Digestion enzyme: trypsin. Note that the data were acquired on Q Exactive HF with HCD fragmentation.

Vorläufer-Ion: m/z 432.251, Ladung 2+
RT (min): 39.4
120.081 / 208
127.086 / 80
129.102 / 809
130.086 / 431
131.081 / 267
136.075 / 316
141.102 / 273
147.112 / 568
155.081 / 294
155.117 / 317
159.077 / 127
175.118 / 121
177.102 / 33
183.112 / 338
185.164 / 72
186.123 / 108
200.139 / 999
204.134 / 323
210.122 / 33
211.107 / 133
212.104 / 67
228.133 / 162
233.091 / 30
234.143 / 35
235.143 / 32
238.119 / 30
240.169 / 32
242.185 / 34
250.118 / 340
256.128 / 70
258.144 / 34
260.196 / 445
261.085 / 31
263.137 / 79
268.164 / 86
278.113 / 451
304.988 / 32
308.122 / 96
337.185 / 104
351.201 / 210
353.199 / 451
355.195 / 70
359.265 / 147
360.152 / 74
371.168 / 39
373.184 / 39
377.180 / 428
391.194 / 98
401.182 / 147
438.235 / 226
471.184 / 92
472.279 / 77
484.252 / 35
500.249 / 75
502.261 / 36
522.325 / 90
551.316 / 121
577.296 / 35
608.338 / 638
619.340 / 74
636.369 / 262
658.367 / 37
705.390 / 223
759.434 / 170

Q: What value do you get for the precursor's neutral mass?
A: 862.487 Da, where the mass equals 2 times (m/z − 1.00728).

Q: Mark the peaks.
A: y1+ = 147.112; y2+ = 260.196; y3+ = 359.265; y4+ = 522.325; y5+ = 636.369; b2+ = 228.133; y1-H2O+ = 129.102; y1-NH3+ = 130.086; y2-H2O+ = 242.185; y5-NH3+ = 619.340; b2-H2O+ = 210.122; b2-NH3+ = 211.107; a2+ = 200.139; int(NYV) = 377.180; int(INY) = 391.194; Imm-Y = 136.075

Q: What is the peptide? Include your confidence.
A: {"NINYVLK": "firm"}
Probably mixed in: GTPGLSFGK, charge 2, m/z 432.23; its peaks: b2+ = 159.077; y2+ = 204.134; b3+ = 256.128; y3+ = 351.201; y4+ = 438.235; y5+ = 551.316; y6+ = 608.338; y7+ = 705.390